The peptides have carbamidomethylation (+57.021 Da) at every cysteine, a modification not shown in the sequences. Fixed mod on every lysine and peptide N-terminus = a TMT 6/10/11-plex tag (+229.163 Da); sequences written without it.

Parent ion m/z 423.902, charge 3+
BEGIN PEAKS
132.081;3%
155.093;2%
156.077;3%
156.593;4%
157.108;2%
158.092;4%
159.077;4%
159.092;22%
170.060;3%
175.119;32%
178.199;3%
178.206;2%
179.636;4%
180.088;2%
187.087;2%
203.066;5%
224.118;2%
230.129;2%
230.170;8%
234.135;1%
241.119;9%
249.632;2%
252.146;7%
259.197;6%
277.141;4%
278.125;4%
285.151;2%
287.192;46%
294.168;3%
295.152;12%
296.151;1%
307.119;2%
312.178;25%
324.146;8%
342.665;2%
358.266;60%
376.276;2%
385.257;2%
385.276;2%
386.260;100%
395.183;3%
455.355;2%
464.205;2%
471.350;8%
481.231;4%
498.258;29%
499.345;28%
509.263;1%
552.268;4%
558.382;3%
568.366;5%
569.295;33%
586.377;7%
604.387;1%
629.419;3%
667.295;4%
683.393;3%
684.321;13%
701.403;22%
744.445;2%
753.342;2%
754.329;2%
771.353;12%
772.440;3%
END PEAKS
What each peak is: y1 +R = 175.119; y2 +H = 312.178; y2++ = 156.593; y3 +W = 498.258; y3++ = 249.632; y4 +A = 569.295; y4++ = 285.151; y5 +N[Deamidated] = 684.321; y5++ = 342.665; y6 +S = 771.353; b1 +G = 287.192; b2 +V = 386.260; b3 +L = 499.345; b4 +S = 586.377; b5 +N[Deamidated] = 701.403; b6 +A = 772.440; y1-H2O = 157.108; y1-NH3 = 158.092; y2-H2O = 294.168; y2-NH3 = 295.152; y3-NH3 = 481.231; y3-NH3++ = 241.119; y4-NH3 = 552.268; y5-NH3 = 667.295; y6-H2O = 753.342; y6-NH3 = 754.329; b4-H2O = 568.366; b5-H2O = 683.393; a1 = 259.197; a2 = 358.266; a3 = 471.350; a4 = 558.382; a6 = 744.445; int SN[Deamidated] = 203.066; int WH-CO = 296.151; int WH = 324.146; int AWH = 395.183; immonium W = 159.092; whole tag = 230.170
Peptide matches:
- GVLSN[Deamidated]AWHR, 99%
Formula: C54[13C]4H89N16[15N]O15
Calculated mass: 1268.6829 Da
Bond coverage: 8 of 8
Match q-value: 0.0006
Species: Mus musculus
Observed mass: 1268.684 Da

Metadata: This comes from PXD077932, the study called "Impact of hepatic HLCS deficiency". The biological source of the sample is Mus musculus. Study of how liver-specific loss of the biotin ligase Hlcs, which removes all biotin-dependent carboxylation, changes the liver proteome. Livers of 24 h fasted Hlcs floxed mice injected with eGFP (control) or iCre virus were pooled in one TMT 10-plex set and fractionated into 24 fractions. Experimental condition: run type: fraction series; material: liver; genotype: Hlcs floxed; time: 24 h fasted; tmt mix: eGFP-injected control and iCre-injected Hlcs liver knockout; fraction: 3. Proteins were digested with trypsin. Which instrument and fragmentation? Orbitrap Fusion Lumos and HCD.